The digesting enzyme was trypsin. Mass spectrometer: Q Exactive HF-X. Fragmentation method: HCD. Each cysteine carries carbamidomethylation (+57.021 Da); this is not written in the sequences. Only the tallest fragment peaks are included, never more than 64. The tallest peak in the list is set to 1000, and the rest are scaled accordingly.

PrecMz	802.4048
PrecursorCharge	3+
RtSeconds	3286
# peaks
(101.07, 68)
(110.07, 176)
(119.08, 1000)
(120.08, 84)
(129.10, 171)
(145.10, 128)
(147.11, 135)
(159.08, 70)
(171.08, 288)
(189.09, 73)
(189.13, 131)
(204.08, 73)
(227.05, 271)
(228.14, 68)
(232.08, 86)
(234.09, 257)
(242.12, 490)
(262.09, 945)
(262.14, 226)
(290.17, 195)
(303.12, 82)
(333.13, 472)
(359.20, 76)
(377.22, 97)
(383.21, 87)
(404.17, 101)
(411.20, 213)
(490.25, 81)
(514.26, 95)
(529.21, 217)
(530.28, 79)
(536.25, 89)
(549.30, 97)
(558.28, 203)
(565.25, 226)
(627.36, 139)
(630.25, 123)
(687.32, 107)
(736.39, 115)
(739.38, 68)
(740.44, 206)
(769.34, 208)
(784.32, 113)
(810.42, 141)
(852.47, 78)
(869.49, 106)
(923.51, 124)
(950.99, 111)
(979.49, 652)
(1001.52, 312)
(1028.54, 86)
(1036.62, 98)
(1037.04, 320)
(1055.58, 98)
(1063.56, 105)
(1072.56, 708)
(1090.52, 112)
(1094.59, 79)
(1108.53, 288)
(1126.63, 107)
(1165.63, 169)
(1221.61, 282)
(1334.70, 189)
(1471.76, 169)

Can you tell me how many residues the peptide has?
22 residues long.

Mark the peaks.
147.11 is y_1; 262.14 is y_2; 189.09 is y_3++; 565.25 is y_5; 769.34 is y_7; 979.49 is y_9; 490.25 is y_9++; 1108.53 is y_10; 1221.61 is y_11; 1334.70 is y_12; 1471.76 is y_13; 736.39 is y_13++; 950.99 is y_17++; 1001.52 is y_18++; 1037.04 is y_19++; 1072.56 is y_20++; 262.09 is b_2; 333.13 is b_3; 404.17 is b_4; 536.25 is b_10++; 129.10 is y_1-H2O; 1090.52 is y_10-H2O; 1063.56 is y_20-H2O++; 810.42 is b_15-NH3++; 234.09 is a_2; 204.08 is int. CA-CO; 232.08 is int. CA; 303.12 is int. CAA; 110.07 is immonium H; 120.08 is immonium F

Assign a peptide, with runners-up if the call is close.
TCAATNTTLHLIEPLGFSTDDK
Estimated confidence: high, 99%